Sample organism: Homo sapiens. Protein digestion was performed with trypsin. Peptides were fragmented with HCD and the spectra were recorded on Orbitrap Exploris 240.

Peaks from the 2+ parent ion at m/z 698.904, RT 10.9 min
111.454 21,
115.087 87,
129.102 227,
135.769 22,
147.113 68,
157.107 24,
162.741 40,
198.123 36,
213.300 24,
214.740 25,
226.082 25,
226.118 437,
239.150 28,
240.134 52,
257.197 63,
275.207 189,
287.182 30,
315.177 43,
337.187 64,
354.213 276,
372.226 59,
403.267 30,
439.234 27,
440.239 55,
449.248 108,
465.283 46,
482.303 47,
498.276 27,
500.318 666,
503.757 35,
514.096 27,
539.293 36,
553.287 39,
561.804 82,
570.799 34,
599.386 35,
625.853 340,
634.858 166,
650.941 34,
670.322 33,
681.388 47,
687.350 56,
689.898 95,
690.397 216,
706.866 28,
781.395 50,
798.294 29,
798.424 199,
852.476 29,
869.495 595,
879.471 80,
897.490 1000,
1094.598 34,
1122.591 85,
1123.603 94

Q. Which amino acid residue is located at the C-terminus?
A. K (lysine).

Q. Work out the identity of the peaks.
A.
| m/z | ion |
|---|---|
| 147.11 | y1 +K |
| 275.21 | y2 +K |
| 403.27 | y3 +Q |
| 500.32 | y4 +P |
| 599.39 | y5 +V |
| 315.18 | b3 +RSA |
| 670.32 | b8 |
| 798.42 | b9 +K |
| 897.49 | b10 +V |
| 449.25 | b10²⁺ |
| 1122.59 | b12 +PQ |
| 561.80 | b12²⁺ |
| 625.85 | b13²⁺ +K |
| 129.10 | y1-H2O |
| 257.20 | y2-H2O |
| 781.40 | b9-NH3 |
| 879.47 | b10-H2O |
| 440.24 | b10-H2O²⁺ |
| 553.29 | b12-NH3²⁺ |
| 287.18 | a3 |
| 869.50 | a10 |
| 689.90 | precursor-H2O²⁺ |
| 690.40 | precursor-NH3²⁺ |
| 198.12 | int. PQ-CO |
| 226.12 | int. PQ |
| 354.21 | int. PQK |
| 372.23 | int. GSKV |
| 1123.60 | b12+i |

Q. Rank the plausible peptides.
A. RSAPGGGSKVPQKK (near certain)